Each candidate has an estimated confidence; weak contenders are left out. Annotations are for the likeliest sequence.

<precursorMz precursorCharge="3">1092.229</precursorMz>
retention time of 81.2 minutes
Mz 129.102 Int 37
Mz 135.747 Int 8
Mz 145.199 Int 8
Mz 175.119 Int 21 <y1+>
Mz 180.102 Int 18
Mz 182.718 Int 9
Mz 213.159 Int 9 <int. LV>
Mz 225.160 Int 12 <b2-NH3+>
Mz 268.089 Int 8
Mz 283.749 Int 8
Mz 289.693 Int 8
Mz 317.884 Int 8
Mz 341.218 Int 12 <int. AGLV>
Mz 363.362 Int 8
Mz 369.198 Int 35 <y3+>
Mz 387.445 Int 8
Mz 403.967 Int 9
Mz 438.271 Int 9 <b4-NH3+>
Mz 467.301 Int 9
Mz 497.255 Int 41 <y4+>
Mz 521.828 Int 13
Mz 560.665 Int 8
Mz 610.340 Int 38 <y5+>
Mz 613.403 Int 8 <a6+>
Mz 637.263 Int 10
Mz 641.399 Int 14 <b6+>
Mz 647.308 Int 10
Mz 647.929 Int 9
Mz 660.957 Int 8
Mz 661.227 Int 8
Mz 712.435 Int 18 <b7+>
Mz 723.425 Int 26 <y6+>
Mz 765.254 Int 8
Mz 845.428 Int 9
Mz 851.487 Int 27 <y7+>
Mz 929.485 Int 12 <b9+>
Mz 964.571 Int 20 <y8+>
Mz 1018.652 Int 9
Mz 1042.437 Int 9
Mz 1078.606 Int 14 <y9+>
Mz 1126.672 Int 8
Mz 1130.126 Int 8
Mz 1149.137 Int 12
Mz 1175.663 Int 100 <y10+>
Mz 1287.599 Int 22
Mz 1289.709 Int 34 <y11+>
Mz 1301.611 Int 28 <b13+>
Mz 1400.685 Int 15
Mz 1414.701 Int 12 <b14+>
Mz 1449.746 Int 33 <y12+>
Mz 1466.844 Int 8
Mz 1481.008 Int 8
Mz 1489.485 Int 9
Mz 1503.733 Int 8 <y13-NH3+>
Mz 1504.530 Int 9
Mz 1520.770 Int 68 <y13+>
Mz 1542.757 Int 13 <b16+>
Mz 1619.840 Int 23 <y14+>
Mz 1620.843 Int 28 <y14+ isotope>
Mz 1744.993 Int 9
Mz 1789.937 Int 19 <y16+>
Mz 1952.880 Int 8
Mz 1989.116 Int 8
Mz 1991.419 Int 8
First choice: KLVNSVAGC(+57.02)ADDALAGLVAC(+57.02)NPNLQLLQGHR (secure)
Mods: carbamidomethylation on C9 and carbamidomethylation on C20
Elemental formula: C138H232N44O44S2
Protein: Triokinase/FMN cyclase (TKFC, Q3LXA3)
Species: Homo sapiens
Precursor neutral mass: 3273.665 Da
Order not fixed by the main ion series: K1-V6, G8-C9, A10-A13, G29-H30

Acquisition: This one is from Homo sapiens. The sample: clinical group: histologically normal; time: adult; material: liver; extract: basic reversed-phase peptide fractionation; method: basic reversed-phase fractionation, LTQ Orbitrap Elite; fraction: 03. The sample was digested using trypsin. Ion dissociation was performed by HCD.